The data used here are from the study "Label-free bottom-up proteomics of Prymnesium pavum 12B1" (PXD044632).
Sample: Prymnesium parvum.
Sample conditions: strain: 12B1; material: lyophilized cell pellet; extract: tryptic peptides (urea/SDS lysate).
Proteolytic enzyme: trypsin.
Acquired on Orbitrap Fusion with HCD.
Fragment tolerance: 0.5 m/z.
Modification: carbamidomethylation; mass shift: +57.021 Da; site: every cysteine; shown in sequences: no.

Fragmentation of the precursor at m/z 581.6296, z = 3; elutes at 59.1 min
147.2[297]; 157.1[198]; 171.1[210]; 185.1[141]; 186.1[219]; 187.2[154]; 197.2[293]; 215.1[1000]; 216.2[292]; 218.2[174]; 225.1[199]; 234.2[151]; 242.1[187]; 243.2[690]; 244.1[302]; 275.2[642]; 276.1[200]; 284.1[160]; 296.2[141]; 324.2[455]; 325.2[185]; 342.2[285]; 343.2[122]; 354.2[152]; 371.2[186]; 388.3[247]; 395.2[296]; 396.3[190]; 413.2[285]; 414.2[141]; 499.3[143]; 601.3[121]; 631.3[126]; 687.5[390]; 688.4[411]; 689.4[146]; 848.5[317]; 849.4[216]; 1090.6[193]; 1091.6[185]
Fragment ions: y1 at 147.2, y2 at 218.2, y3 at 275.2, y4 at 388.3, y7 at 687.5, b2 at 243.2, b3 at 342.2, b4 at 413.2, y4-17 at 371.2, y5-17 at 499.3, b2-18 at 225.1, b3-18 at 324.2, b4-18 at 395.2, a2 at 215.1
Call: EIVAIQGGQCGNQIGAK (confident)
Modifications: only the fixed ones
Monoisotopic mass: 1741.8781 Da
Mass error: -6.4 ppm
Intensity explained: 51%
Cleavages seen: 8 of 16
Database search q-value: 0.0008
Neutral mass: 1741.867 Da
Stretches of unproven order: E1-I2, I5-C10, G11-Q13